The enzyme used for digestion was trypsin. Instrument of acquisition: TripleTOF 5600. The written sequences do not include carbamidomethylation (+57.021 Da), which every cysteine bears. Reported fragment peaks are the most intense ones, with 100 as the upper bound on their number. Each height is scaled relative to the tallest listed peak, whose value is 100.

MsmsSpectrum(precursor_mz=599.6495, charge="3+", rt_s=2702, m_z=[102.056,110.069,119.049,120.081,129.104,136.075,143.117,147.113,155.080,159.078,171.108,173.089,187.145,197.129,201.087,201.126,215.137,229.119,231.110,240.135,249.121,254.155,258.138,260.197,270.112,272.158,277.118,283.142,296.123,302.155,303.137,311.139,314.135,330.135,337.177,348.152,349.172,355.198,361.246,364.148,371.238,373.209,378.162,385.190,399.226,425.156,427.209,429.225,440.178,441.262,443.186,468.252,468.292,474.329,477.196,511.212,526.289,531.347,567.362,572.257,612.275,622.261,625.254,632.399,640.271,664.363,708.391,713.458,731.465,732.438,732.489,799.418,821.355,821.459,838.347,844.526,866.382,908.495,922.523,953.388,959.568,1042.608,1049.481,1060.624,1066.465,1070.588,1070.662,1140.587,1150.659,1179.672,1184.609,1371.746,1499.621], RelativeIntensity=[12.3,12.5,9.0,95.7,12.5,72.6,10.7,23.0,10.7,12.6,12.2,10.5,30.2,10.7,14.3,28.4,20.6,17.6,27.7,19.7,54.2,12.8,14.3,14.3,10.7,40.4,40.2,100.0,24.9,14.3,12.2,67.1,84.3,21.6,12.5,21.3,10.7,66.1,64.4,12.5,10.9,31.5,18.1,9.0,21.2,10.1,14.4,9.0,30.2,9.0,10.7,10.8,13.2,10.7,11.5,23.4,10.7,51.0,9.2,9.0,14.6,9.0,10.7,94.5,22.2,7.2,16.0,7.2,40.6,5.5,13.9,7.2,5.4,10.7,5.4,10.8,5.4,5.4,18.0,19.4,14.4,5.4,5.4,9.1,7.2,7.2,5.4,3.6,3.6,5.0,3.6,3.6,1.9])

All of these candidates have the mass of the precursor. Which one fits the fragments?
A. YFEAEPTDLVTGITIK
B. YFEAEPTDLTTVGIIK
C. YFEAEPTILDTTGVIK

YFEAEPTDLVTGITIK (A).

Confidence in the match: very high, 99%
Identified fragments: {"283.142": "a_2", "120.081": "imm(F)", "632.399": "y_6", "314.135": "internal PTD", "136.075": "imm(Y)", "311.139": "b_2", "361.246": "y_3", "249.121": "internal FE-CO", "531.347": "y_5", "731.465": "y_7", "272.158": "internal TGI", "277.118": "internal FE", "373.209": "internal TGIT", "440.178": "b_3", "187.145": "internal IT-CO", "296.123": "internal PTD-H2O", "511.212": "b_4", "147.113": "y_1", "640.271": "b_5", "348.152": "internal FEA", "215.137": "internal IT", "953.388": "b_8", "229.119": "internal DL", "959.568": "y_9", "201.087": "internal EA", "260.197": "y_2", "102.056": "imm(E)", "477.196": "internal FEAE", "197.129": "internal IT-H2O", "474.329": "y_4", "526.289": "internal PTDLV", "1060.624": "y_10", "622.261": "b_5-H2O", "1066.465": "b_9", "713.458": "y_7-H2O", "838.347": "b_7", "1042.608": "y_10-H2O"}